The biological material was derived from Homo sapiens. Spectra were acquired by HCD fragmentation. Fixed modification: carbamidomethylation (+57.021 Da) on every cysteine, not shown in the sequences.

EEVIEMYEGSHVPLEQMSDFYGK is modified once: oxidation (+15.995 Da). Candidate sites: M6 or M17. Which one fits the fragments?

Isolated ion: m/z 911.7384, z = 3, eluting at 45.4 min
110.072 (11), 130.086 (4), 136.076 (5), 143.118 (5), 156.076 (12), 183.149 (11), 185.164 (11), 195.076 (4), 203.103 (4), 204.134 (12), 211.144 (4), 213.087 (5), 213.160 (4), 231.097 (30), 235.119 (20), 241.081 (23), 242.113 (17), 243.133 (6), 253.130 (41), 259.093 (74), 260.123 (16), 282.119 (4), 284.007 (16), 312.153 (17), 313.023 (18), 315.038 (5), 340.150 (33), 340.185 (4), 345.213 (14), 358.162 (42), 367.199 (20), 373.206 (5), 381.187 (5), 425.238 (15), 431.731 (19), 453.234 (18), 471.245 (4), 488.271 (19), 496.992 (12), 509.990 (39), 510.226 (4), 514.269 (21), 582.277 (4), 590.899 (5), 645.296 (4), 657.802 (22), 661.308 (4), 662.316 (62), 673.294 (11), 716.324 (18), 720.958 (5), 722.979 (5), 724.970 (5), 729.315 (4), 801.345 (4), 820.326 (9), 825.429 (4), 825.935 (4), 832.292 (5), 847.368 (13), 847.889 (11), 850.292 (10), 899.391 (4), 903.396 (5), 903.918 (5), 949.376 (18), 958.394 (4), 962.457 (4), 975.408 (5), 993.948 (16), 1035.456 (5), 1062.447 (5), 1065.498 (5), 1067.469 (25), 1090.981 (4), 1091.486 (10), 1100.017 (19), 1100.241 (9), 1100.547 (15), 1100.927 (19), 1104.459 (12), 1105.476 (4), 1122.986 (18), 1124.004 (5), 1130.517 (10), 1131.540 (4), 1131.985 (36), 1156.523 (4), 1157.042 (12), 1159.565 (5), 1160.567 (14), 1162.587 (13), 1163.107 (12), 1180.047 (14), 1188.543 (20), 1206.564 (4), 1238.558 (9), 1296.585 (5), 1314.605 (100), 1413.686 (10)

The residue carrying it is M6: EEVIEM[Oxidation]YEGSHVPLEQMSDFYGK. Judged by y11++ at 657.802, y17++ at 993.948 and y11 at 1314.605, the fit is to M6 and not to M17.

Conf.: 99%
Ion assignments: 1314.605 y11; 259.093 b2; 358.162 b3; 1131.985 y19++; 340.150 b3-H2O; 231.097 a2; 1067.469 y18++; 241.081 b2-H2O; 657.802 y11++; 514.269 y4; 367.199 y3; 1188.543 y20++; 716.324 y6; 453.234 b4-H2O; 1122.986 y19-H2O++; 993.948 y17++; 847.368 y7; 204.134 y2; 1104.459 y9; 110.072 immonium H; 183.149 int PL-CO; 185.164 int VI-CO; 847.889 y15++; 1413.686 y12; 243.133 int IE; 136.076 immonium Y; 903.396 y16-H2O++; 381.187 int GSHV; 975.408 y8; 1296.585 y11-H2O; 903.918 y16-NH3++; 213.160 int VI; 582.277 b5-H2O; 471.245 b4; 729.315 b6-H2O; 340.185 int PLE; 130.086 y1-NH3; 1156.523 y20-CH4SO++; 211.144 int PL; 282.119 int GSH; 958.394 y8-NH3